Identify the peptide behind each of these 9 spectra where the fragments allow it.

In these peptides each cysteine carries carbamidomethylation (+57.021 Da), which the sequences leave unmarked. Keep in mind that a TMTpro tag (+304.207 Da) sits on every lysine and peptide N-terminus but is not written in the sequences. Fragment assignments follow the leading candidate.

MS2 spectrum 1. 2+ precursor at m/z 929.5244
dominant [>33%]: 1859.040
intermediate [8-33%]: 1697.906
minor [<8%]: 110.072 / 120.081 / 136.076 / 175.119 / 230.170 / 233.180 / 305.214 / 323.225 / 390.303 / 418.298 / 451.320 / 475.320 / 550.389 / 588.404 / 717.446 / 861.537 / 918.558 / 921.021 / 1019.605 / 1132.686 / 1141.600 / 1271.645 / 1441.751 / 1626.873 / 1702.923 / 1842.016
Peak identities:
175.119: y1
1141.600: y9
418.298: b1
475.320: b2
588.404: b3
717.446: b4
390.303: a1
136.076: Y immonium
305.214: whole tag
Hits:
* LGIEYYTAIQNLR - 0.85
Formula: C79[13C]7H137N19[15N]2O24
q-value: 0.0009

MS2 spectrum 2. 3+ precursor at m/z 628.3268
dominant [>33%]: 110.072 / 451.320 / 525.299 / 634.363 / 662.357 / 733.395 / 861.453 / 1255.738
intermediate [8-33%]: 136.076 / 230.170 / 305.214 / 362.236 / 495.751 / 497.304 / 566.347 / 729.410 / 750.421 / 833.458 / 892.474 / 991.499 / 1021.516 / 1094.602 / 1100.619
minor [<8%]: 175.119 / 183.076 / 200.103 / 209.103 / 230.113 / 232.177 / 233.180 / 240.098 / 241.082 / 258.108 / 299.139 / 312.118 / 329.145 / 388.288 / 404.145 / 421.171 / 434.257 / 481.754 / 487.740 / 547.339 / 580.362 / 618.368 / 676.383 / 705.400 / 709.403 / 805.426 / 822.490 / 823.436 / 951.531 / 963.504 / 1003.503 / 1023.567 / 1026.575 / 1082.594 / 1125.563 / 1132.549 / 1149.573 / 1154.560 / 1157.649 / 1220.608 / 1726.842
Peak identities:
451.320: y1
566.347: y2
729.410: y3
892.474: y4
1021.516: y5
1149.573: y6
1220.608: y7
362.236: b1
525.299: b2
662.357: b3
733.395: b4
861.453: b5
495.751: b6²⁺
1003.503: y5-H2O
1132.549: y6-NH3
497.304: a2
634.363: a3
705.400: a4
833.458: a5
200.103: internal AQ
209.103: internal HA
230.113: internal QE-CO
240.098: internal QE-H2O
258.108: internal QE
329.145: internal AQE
421.171: internal QEY
110.072: H immonium
136.076: Y immonium
305.214: whole tag
Hits:
* GYHAQEYYDK picked at isotope +1 - 0.99
Formula: C74[13C]14H126N16[15N]4O25
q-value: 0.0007
Source protein: Alpha-1,4 glucan phosphorylase (PYGL, A0A9F2R5Y2)
Protein's organism: Python bivittatus

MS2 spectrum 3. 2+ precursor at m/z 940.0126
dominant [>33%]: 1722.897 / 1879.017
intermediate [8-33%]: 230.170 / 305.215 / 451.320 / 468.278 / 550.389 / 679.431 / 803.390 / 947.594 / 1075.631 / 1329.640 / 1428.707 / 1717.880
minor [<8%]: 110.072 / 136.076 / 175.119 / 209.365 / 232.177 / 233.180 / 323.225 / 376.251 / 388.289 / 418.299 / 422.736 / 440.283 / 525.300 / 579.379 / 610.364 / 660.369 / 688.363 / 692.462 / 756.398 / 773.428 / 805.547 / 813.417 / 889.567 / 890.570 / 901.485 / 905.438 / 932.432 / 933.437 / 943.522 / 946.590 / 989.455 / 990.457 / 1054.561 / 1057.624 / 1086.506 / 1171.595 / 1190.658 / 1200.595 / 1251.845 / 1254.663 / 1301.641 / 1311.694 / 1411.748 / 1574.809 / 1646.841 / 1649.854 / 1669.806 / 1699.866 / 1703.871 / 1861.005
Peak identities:
451.320: y1
550.389: y2
679.431: y3
889.567: y5
946.590: y6
1075.631: y7
1190.658: y8
468.278: b1
525.300: b2
688.363: b3
803.390: b4
932.432: b5
989.455: b6
1086.506: b7
1057.624: y7-H2O
440.283: a1
660.369: a3
136.076: Y immonium
305.215: whole tag
890.570: y5 iso1
933.437: b5 iso1
947.594: y6 iso1
990.457: b6 iso1
Hits:
* YGYDEGPLEVK picked at isotope +1 - 0.99
Formula: C74[13C]14H134N14[15N]4O26
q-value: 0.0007
Source protein: Zinc finger protein 638 (ZNF638, A0A9F5ID94)
Protein's organism: Python bivittatus

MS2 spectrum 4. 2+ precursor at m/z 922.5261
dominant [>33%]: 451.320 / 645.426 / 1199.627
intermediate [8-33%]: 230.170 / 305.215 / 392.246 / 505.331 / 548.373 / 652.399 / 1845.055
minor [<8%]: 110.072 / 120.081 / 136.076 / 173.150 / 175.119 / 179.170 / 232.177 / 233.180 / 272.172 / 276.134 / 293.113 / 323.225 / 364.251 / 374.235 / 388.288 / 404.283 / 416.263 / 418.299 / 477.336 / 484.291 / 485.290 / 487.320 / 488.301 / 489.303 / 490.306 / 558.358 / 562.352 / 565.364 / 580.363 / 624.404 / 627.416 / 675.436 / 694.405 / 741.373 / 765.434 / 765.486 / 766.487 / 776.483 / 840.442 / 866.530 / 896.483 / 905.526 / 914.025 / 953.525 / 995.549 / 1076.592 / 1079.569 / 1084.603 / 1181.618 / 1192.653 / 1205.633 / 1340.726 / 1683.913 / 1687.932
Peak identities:
451.320: y1
548.373: y2
645.426: y3
1079.569: y6
1192.653: y7
392.246: b1
505.331: b2
652.399: b3
765.486: b4
866.530: b5
1084.603: b6
1199.627: b7
627.416: y3-H2O
487.320: b2-H2O
1181.618: b7-H2O
364.251: a1
477.336: a2
624.404: a3
120.081: F immonium
305.215: whole tag
Hits:
* SIFLTW[Dioxidation]DPPK - 0.90
Formula: C75[13C]14H136N14[15N]4O23
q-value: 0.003
Source protein: Titin (TTN, A0A9F5I8Y1)
Protein's organism: Python bivittatus

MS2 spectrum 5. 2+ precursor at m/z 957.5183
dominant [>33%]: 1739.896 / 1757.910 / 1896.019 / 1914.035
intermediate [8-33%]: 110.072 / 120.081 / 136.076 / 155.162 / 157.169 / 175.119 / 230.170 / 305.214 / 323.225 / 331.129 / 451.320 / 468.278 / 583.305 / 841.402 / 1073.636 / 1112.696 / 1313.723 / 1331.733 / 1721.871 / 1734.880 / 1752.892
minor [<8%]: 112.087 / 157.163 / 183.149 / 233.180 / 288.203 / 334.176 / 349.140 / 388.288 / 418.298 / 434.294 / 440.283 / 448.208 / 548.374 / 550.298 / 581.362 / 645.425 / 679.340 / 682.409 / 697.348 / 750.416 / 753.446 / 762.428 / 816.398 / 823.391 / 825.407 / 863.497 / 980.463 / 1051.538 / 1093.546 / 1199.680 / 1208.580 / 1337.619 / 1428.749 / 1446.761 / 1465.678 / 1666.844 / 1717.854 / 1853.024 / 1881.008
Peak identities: no ion series assigned
Hits: none found

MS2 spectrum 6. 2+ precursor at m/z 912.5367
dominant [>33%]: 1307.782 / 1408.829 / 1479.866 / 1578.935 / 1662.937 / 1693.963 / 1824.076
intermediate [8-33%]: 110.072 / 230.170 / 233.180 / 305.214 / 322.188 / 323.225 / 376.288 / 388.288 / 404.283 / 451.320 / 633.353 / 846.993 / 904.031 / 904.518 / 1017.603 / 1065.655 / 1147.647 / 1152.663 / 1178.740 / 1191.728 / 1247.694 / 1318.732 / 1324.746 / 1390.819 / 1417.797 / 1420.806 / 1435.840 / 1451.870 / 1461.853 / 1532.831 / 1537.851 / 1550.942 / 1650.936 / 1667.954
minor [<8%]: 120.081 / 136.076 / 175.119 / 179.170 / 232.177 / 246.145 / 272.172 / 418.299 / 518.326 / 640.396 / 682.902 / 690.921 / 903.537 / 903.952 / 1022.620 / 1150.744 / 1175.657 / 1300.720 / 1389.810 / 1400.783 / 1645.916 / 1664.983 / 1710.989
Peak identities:
246.145: y2
1191.728: y8
1420.806: y10
404.283: b1
518.326: b2
633.353: b3
1065.655: b4
1178.740: b5
1307.782: b6
1408.829: b7
1479.866: b8
1578.935: b9
846.993: b10²⁺
1390.819: b7-H2O
1461.853: b8-H2O
376.288: a1
1150.744: a5
1451.870: a8
1550.942: a9
903.537: parent-H2O²⁺
904.031: parent-NH3²⁺
1824.076: parent
305.214: whole tag
Hits:
* VNDKLETAVNL - 0.99
Formula: C68[13C]14H140N16[15N]4O25
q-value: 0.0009
Source protein: Non-selective voltage-gated ion channel VDAC1 (VDAC1, A0A9F2W7P8)
Protein's organism: Python bivittatus

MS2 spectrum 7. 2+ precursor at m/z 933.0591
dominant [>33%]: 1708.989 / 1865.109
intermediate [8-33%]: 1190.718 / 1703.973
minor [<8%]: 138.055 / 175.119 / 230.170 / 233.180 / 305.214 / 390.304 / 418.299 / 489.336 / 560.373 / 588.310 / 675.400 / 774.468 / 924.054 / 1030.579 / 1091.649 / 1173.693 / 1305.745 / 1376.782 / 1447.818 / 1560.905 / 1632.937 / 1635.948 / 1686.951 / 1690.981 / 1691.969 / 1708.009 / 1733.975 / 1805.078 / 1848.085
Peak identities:
175.119: y1
1091.649: y7
1190.718: y8
1305.745: y9
1376.782: y10
1447.818: y11
418.299: b1
489.336: b2
560.373: b3
675.400: b4
774.468: b5
1173.693: y8-NH3
390.304: a1
924.054: parent-H2O²⁺
1865.109: parent
305.214: whole tag
Hits:
* LAADVGKGLNE[Methyl]R - 0.55

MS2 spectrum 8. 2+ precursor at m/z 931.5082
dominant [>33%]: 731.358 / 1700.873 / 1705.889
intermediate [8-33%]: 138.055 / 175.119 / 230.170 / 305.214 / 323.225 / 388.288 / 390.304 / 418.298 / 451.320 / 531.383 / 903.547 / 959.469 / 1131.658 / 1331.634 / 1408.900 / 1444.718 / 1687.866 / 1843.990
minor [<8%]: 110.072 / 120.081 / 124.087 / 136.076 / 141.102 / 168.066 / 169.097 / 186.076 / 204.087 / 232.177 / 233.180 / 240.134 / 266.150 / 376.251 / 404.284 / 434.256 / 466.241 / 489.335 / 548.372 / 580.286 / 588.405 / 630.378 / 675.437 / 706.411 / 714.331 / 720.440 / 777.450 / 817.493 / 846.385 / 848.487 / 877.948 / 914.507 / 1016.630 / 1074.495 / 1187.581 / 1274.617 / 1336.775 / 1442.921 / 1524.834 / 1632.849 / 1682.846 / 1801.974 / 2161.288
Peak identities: no ion series assigned
Hits: no peptide assigned

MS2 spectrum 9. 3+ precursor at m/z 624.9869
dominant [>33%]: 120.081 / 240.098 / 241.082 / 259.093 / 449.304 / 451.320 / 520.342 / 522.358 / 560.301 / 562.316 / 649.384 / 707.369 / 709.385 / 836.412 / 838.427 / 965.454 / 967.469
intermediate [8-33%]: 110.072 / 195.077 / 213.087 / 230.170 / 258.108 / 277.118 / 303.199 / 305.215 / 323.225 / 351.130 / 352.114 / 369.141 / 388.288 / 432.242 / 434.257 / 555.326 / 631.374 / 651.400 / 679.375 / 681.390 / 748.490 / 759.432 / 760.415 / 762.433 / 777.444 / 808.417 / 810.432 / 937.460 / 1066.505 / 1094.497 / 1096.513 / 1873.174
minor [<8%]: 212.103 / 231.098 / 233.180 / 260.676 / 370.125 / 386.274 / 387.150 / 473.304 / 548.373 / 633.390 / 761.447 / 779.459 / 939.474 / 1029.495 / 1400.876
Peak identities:
451.320: y1
522.358: y2
651.400: y3
779.459: y4
434.257: b1
562.316: b2
836.412: b4
965.454: b5
1094.497: b6
633.390: y3-H2O
761.447: y4-H2O
762.433: y4-NH3
707.369: b3-H2O
808.417: a4
937.460: a5
1066.505: a6
352.114: internal E[Dehydrated]EE-H2O
369.141: internal EEQ-H2O
370.125: internal E[Dehydrated]EE
387.150: internal EEQ
305.215: whole tag
Hits:
* EQYE[Dehydrated]EEQEAK - 0.40

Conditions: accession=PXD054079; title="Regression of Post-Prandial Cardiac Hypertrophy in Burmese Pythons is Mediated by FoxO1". In terms of species, the sample is from Python bivittatus. The proteins were cleaved with trypsin. MS/MS acquired on Q Exactive HF-X. Fragment peaks have been charge-reduced to 1+ wherever their charge could be determined.